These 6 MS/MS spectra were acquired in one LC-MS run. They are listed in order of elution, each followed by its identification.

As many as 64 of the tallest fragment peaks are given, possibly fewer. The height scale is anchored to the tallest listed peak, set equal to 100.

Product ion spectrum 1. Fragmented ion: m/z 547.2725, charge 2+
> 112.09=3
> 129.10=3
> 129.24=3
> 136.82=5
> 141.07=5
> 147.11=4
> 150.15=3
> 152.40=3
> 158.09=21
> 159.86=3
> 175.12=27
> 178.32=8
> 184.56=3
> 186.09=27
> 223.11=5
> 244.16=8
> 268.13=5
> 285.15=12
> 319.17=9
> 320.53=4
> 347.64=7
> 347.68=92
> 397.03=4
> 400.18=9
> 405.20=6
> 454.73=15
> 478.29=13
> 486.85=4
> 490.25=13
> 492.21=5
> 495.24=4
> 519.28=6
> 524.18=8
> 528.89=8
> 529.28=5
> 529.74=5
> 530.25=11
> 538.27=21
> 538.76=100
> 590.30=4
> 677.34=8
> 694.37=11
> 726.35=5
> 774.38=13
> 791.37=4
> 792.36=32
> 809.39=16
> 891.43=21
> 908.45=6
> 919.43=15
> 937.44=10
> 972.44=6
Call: NAVDSEFRR
Reliability: 99%
Calculated mass: 1092.5312 Da | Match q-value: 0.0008
Peak identities:
mz,ion
175.12,y1
478.29,y3
694.37,y5
347.68,y5++
809.39,y6
405.20,y6++
908.45,y7
454.73,y7++
490.25,y8++
186.09,b2
285.15,b3
400.18,b4
919.43,b8
590.30,y4-NH3
677.34,y5-NH3
791.37,y6-H2O
792.36,y6-NH3
891.43,y7-NH3
268.13,b3-NH3
158.09,a2
538.27,p-H2O++
538.76,p-NH3++
112.09,R-NH3 immonium

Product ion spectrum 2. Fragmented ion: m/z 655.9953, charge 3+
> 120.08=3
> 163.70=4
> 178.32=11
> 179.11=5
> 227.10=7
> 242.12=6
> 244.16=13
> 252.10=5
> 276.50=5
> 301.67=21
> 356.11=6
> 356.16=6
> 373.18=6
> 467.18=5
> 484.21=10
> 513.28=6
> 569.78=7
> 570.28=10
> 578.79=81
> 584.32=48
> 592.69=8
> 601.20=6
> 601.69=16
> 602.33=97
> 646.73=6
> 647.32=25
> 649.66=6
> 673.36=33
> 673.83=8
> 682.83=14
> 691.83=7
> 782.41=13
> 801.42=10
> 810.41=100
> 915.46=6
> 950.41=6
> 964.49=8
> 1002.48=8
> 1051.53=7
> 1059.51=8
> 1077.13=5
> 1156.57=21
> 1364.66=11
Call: REAVGAPEPGSNQAPAATSR
Reliability: 90%
Calculated mass: 1964.9664 Da | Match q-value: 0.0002
Peak identities:
mz,ion
602.33,y6
301.67,y6++
673.36,y7
801.42,y8
915.46,y9
1002.48,y10
1059.51,y11
1156.57,y12
578.79,y12++
691.83,y14++
513.28,b5
584.32,b6
810.41,b8
964.49,b10
1051.53,b11
647.32,b13++
1364.66,b14
682.83,b14++
569.78,y12-H2O++
570.28,y12-NH3++
673.83,b14-H2O++
227.10,int(PE)
242.12,int(PGS)
356.16,int(PGSN)
484.21,int(PGSNQ)

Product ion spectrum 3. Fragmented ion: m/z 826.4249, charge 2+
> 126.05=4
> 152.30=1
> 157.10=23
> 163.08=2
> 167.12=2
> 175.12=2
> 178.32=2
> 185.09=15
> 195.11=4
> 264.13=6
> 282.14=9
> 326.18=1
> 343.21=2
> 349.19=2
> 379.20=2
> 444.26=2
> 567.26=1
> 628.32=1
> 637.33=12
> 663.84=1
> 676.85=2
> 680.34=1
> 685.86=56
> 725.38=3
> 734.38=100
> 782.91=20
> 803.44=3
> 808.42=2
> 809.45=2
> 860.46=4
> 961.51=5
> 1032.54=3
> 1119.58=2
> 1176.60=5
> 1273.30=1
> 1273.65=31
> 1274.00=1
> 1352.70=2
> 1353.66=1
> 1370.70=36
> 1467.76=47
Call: SPPPPGSATGPVYTPAR
Reliability: 99%
Calculated mass: 1650.8366 Da | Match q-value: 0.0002
Peak identities:
mz,ion
175.12,y1
343.21,y3
444.26,y4
803.44,y7
860.46,y8
961.51,y9
1032.54,y10
1119.58,y11
1176.60,y12
1273.65,y13
637.33,y13++
1370.70,y14
685.86,y14++
1467.76,y15
734.38,y15++
782.91,y16++
185.09,b2
282.14,b3
379.20,b4
326.18,y3-NH3
628.32,y13-H2O++
1352.70,y14-H2O
676.85,y14-H2O++
725.38,y15-H2O++
264.13,b3-H2O
157.10,a2
167.12,int(PP-CO)
195.11,int(PP)
349.19,int(PPPG)

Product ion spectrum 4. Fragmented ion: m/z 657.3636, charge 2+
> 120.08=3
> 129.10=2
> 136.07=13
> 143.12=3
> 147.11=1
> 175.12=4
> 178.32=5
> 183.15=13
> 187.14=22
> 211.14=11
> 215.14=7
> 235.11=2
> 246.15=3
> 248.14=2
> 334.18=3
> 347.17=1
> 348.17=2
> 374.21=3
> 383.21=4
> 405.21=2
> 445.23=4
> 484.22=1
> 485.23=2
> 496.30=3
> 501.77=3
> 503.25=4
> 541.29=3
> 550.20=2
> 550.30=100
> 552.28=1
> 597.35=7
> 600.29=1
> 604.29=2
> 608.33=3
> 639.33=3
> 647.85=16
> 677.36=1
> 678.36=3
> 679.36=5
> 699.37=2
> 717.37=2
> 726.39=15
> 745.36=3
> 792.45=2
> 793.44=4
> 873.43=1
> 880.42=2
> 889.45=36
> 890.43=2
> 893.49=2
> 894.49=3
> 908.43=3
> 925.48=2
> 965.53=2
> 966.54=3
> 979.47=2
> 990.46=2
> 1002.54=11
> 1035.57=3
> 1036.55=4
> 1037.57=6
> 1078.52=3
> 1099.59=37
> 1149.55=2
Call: TLPLYETIHAR
Reliability: 99%
Calculated mass: 1312.7139 Da | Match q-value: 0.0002
Peak identities:
mz,ion
175.12,y1
246.15,y2
383.21,y3
496.30,y4
597.35,y5
726.39,y6
889.45,y7
445.23,y7++
1002.54,y8
501.77,y8++
1099.59,y9
550.30,y9++
215.14,b2
717.37,b6
541.29,y9-H2O++
699.37,b6-H2O
187.14,a2
183.15,int(LP-CO)
211.14,int(LP)
374.21,int(PLY)
503.25,int(PLYE)
604.29,int(PLYET)
136.07,Y immonium

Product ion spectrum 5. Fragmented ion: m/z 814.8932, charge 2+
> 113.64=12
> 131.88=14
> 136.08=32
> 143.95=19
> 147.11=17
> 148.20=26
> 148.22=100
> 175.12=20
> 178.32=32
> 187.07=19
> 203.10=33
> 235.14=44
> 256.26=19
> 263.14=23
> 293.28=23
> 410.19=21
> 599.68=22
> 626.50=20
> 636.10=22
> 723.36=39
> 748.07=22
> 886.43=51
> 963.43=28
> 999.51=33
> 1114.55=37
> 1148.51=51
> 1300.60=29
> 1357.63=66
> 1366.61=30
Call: ASIGGEDLYGQVEYK
Reliability: 99%
Calculated mass: 1627.7730 Da | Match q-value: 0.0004
Peak identities:
mz,ion
147.11,y1
723.36,y6
886.43,y7
999.51,y8
1114.55,y9
1300.60,y11
1357.63,y12
963.43,b10
136.08,Y immonium

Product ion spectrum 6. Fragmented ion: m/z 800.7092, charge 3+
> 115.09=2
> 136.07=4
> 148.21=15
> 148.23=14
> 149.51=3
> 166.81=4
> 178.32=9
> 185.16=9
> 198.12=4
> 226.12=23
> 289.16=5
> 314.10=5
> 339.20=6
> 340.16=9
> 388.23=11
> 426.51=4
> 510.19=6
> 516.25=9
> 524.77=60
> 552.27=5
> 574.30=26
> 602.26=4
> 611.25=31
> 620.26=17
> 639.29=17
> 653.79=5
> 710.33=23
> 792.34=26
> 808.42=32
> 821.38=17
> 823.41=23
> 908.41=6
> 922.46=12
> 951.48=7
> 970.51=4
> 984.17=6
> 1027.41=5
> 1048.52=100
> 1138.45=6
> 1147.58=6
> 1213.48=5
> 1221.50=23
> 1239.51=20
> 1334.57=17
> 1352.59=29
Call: DGHAETPISDDTLPQLASSSSSGK
Reliability: 99%
Calculated mass: 2399.1088 Da | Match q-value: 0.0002
Peak identities:
mz,ion
552.27,y6
639.29,y7
710.33,y8
823.41,y9
951.48,y10
1048.52,y11
524.77,y11++
510.19,b5
611.25,b6
821.38,b8
908.41,b9
1138.45,b11
1239.51,b12
620.26,b12++
1352.59,b13
516.25,y11-NH3++
1221.50,b12-H2O
1334.57,b13-H2O
198.12,int(PQ-CO)
226.12,int(PQ)
339.20,int(LPQ)

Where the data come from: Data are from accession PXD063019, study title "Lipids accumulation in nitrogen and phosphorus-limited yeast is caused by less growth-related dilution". Species listed for the study: Yarrowia lipolytica and Rhodotorula toruloides. Experimental condition: strain: IFO0880; material: cells; method: label-free data-dependent acquisition, Orbitrap Fusion Lumos. The proteins were cleaved with trypsin. Spectra were acquired by HCD fragmentation.